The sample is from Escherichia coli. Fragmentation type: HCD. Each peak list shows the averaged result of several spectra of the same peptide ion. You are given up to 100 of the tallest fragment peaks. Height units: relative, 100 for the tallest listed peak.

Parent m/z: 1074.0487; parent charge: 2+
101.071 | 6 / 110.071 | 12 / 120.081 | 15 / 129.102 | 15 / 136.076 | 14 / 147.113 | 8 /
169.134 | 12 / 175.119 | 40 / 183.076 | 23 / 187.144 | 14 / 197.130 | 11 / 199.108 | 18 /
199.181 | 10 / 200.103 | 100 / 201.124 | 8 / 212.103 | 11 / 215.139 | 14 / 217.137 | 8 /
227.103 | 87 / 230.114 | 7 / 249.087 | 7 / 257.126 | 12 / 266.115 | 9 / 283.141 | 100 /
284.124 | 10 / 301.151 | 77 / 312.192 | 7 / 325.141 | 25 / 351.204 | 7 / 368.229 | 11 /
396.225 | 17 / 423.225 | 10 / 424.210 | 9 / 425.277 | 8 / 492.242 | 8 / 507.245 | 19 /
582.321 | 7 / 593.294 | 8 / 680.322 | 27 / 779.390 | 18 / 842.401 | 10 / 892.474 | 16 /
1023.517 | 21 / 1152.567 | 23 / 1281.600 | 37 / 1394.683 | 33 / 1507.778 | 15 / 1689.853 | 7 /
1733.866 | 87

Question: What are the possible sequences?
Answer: AQTLPEIIEEMLVSTTSER
Certainty: 99%
Runners-up: none in contention

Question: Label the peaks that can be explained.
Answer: 101.071: imm Q, 175.119: y1, 183.076: b2-NH3, 187.144: internal-TL-CO, 197.130: internal-TL-H2O, 199.108: internal-PE-CO, 200.103: b2, 212.103: internal-QT-H2O, 215.139: internal-TL, 227.103: internal-PE, 230.114: internal-QT, 283.141: b3-H2O, 284.124: b3-NH3, 301.151: b3, 312.192: internal-TLP, 396.225: b4-H2O, 492.242: y4, 582.321: internal-PEIIE, 593.294: y5, 680.322: y6, 779.390: y7, 892.474: y8, 1023.517: y9, 1152.567: y10, 1281.600: y11, 1394.683: y12, 1507.778: y13, 1733.866: y15